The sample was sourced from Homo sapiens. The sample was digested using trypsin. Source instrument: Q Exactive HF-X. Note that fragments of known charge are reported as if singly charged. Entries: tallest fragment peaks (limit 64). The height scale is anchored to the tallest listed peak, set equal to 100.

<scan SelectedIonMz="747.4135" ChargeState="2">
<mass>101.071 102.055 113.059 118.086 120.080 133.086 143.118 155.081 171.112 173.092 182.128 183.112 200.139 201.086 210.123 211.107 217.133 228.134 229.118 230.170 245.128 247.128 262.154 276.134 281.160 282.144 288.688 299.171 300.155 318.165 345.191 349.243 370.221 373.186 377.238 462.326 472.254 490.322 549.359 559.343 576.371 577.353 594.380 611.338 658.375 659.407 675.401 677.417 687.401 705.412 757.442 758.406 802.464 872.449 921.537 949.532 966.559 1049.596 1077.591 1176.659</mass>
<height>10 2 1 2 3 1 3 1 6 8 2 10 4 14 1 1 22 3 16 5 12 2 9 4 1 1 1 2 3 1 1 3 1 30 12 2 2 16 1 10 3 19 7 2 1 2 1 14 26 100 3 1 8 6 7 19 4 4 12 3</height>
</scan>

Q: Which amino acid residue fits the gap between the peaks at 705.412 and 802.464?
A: Gap: 97.052 | Match: proline (P) | Residue mass: 97.053

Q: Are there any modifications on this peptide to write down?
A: Yes, report a TMT 6/10/11-plex tag on the N-terminus.

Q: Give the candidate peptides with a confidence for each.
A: [TMT6plex]-FLSQPFQVAEV
Estimated confidence: secure
Alternatives: n/a

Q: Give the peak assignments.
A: Imm-Q 101.071, Imm-E 102.055, y1+ 118.086, Imm-F 120.080, internal VA-CO 143.118, internal VA 171.112, internal AE-CO 173.092, internal QV-CO 200.139, internal AE 201.086, internal PF-CO 217.133, internal QV 228.134, y2-H2O+ 229.118, intact tag 230.170, internal PF 245.128, y2+ 247.128, internal FQ 276.134, internal QVA 299.171, y3-H2O+ 300.155, y3+ 318.165, a1+ 349.243, internal QPF 373.186, b1+ 377.238, a2+ 462.326, internal PFQV 472.254, b2+ 490.322, a3+ 549.359, b3-H2O+ 559.343, b3+ 577.353, a4+ 677.417, b4-H2O+ 687.401, b4+ 705.412, b5+ 802.464, a6+ 921.537, b6+ 949.532, a7+ 1049.596, b7+ 1077.591, b8+ 1176.659

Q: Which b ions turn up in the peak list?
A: b1, b2, b3, b4, b5, b6, b7 and b8.

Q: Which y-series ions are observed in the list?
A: y1, y2 and y3.